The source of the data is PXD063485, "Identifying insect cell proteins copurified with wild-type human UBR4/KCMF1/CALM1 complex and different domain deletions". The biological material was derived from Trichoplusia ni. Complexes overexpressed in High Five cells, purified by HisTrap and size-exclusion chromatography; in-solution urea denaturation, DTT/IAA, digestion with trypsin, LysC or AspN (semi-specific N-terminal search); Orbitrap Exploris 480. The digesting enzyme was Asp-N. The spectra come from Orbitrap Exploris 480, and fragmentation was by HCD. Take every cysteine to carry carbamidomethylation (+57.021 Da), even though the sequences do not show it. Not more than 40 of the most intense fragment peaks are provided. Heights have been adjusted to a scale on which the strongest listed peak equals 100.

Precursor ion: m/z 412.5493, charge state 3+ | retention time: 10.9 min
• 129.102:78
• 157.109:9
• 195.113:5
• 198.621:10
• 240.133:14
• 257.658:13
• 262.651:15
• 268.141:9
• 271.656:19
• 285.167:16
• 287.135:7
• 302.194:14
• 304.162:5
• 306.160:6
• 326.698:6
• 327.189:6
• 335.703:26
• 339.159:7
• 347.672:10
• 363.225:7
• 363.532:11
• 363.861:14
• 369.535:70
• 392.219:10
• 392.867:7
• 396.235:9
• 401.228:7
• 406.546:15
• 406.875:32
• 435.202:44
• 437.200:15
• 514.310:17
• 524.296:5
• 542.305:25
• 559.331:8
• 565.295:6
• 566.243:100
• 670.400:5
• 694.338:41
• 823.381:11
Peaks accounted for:
ion	m/z
y(2)	304.162
y(3)	435.202
y(4)	566.243
y(5)	694.338
y(5)^2+	347.672
y(6)	823.381
b(2)	285.167
b(4)	542.305
b(4)^2+	271.656
b(5)	670.400
b(5)^2+	335.703
b(6)^2+	401.228
y(2)-NH3	287.135
y(5)-NH3^2+	339.159
b(2)-NH3	268.141
b(3)-NH3	396.235
b(3)-NH3^2+	198.621
b(4)-H2O	524.296
b(4)-H2O^2+	262.651
b(5)-H2O^2+	326.698
b(5)-NH3^2+	327.189
b(6)-H2O^2+	392.219
a(4)	514.310
prec-H2O^3+	406.546
prec-NH3^3+	406.875
Peptide matches:
* RQKEKMMRE (confidence 99%)
Modifications: none; Molecular formula: C49H90N18O15S2; Explained intensity: 62%; Cleavages seen: 6 of 8; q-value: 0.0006; Protein match: Large ribosomal subunit protein uL22 (LOC113503318, A0A7E5WJV7); Protein's organism: Trichoplusia ni; Cleavage: one end was not made by the enzyme